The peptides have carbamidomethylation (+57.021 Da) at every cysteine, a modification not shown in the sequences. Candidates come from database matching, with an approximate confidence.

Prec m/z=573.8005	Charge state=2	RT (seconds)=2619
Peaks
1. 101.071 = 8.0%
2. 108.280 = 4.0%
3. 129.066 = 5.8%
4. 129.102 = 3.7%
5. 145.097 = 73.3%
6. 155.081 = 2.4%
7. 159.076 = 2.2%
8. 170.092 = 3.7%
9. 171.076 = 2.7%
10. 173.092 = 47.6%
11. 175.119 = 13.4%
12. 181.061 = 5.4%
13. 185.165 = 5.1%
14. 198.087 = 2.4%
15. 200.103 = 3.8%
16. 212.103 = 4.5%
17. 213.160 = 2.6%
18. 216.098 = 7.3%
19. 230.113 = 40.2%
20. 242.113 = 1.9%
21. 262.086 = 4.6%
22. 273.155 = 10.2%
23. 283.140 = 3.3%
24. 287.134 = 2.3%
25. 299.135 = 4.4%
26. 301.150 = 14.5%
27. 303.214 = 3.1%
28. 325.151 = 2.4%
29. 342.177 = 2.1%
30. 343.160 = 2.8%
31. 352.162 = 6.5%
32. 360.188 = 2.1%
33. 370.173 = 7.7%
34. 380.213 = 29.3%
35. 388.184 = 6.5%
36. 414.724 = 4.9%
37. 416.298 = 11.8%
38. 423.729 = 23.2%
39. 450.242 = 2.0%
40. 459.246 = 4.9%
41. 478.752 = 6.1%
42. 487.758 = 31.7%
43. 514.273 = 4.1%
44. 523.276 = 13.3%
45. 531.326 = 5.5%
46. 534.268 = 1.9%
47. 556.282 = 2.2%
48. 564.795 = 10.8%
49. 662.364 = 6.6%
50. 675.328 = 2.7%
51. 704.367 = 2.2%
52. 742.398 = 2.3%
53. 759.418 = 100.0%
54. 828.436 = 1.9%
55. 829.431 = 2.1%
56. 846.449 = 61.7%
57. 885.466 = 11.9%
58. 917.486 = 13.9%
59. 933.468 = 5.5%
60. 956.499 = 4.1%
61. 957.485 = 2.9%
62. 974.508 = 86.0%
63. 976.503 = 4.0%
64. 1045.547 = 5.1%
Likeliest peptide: TAGASPMDIKR (confidence 0.99)
Formula: C47H83N15O16S
Intensity explained: 89%
Bond coverage: 10 of 10
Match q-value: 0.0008
Neutral mass: 1145.586 Da
Explained peaks:
101.071,internal AG-CO
129.066,internal AG
145.097,a2
155.081,b2-H2O
159.076,internal AS
173.092,b2
175.119,y1
198.087,internal GAS-H2O
200.103,internal AGA
212.103,b3-H2O
216.098,internal GAS
230.113,b3
273.155,a4
283.140,b4-H2O
287.134,internal AGAS
301.150,b4
303.214,y2
360.188,a5
370.173,b5-H2O
380.213,y6++
388.184,b5
414.724,y7-H2O++
416.298,y3
423.729,y7++
450.242,y8-H2O++
459.246,y8++
478.752,y9-H2O++
487.758,y9++
514.273,y10-H2O++
523.276,y10++
531.326,y4
564.795,parent-H2O++
662.364,y5
742.398,y6-NH3
759.418,y6
828.436,y7-H2O
829.431,y7-NH3
846.449,y7
917.486,y8
956.499,y9-H2O
957.485,y9-NH3
974.508,y9
1045.547,y10

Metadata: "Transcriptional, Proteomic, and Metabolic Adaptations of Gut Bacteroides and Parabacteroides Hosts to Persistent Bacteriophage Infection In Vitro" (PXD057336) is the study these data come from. enzyme=trypsin. The measurements used Orbitrap Exploris 480 as the mass spectrometer and HCD for fragmentation.